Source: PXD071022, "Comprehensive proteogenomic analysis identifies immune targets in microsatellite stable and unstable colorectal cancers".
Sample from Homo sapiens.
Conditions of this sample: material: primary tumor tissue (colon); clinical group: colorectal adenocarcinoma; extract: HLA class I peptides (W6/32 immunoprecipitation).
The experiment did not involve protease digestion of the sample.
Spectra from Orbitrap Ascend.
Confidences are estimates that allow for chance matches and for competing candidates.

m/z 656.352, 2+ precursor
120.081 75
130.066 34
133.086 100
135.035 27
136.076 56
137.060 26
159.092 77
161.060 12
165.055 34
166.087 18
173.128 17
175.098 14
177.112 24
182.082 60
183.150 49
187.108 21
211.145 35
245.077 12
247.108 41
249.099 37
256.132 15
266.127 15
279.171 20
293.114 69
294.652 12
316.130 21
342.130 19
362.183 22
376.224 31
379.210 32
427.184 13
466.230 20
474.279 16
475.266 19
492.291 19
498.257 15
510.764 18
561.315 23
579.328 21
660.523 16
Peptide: QHLLSIDEPLF
Match probability: 0.99
Other candidates: none
PTMs: none | Elemental formula: C61H94N14O18 | Monoisotopic mass: 1310.6871 Da | Intensity explained: 30% | Protein: E3 ubiquitin-protein ligase RNF213 (RNF213, Q63HN8) | Protein positions: 748-758 | Order not shown by the fragments: Q1-H2, I6-E8
Assignments: 120.081 (F immonium) | 166.087 (y1) | 249.099 (b2-NH3) | 266.127 (b2) | 279.171 (y2) | 342.130 (internal-DEP) | 362.183 (b3-NH3) | 376.224 (y3) | 379.210 (b3) | 474.279 (b4-H2O) | 475.266 (b4-NH3) | 492.291 (b4) | 561.315 (b5-H2O) | 579.328 (b5)